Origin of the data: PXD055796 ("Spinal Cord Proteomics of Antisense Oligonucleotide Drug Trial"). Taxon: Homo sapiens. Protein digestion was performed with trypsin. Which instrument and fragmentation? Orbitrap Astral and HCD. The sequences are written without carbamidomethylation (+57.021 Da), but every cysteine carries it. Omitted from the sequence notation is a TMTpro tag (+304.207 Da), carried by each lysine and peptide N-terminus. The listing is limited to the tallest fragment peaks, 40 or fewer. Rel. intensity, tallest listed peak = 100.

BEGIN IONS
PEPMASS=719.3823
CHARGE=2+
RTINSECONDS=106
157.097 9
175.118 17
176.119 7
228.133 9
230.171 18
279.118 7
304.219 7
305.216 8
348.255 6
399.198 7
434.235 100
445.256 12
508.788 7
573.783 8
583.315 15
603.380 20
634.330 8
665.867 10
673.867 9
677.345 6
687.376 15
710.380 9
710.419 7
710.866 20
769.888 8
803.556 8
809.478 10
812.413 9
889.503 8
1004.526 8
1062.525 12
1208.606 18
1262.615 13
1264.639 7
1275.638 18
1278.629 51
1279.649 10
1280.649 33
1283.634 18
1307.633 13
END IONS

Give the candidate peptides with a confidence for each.
ANITNADSATR 99%

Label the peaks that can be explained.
{"y(4)": 434.235, "precursor-NH3^2+": 710.866, "b(3)": 603.380, "y(1)": 175.118, "y(10)": 1062.525, "precursor-H2O^2+": 710.380, "cleaved tag": 305.216, "b(7)": 1004.526, "b(6)": 889.503, "a(1)": 348.255}

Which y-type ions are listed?
y1, y4 and y10.

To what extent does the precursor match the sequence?
Calc. m/z 719.3845, error -3.0 ppm.

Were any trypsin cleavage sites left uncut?
None present.